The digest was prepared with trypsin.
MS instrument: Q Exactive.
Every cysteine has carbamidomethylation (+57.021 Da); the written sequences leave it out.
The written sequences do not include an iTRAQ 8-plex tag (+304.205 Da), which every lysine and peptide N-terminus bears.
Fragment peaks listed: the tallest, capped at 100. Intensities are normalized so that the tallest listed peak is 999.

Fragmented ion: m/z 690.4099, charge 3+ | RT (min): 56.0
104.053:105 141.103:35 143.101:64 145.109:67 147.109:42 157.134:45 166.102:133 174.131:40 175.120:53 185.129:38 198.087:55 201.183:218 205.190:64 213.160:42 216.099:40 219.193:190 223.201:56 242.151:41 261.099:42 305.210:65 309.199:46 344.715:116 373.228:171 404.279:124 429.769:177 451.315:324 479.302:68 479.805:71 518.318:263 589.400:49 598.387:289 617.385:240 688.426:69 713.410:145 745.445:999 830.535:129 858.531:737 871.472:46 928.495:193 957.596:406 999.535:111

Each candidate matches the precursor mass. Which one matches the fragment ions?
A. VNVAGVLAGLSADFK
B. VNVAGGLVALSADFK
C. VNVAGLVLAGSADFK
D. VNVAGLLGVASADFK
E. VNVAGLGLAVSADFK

C

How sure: 99%
What each peak is: 745.445 (b(5)), 858.531 (b(6)), 957.596 (b(7)), 451.315 (y(1)), 598.387 (y(2)), 518.318 (b(2)), 617.385 (b(3)), 928.495 (y(6)), 713.410 (y(3)), 830.535 (a(6)), 404.279 (b(1)), 999.535 (y(7)), 688.426 (b(4)), 305.210 (cleaved tag), 198.087 (internal AGS-H2O), 589.400 (a(3)), 871.472 (y(5)), 157.134 (internal LA-CO), 213.160 (internal LV), 216.099 (internal AGS), 185.129 (internal LA)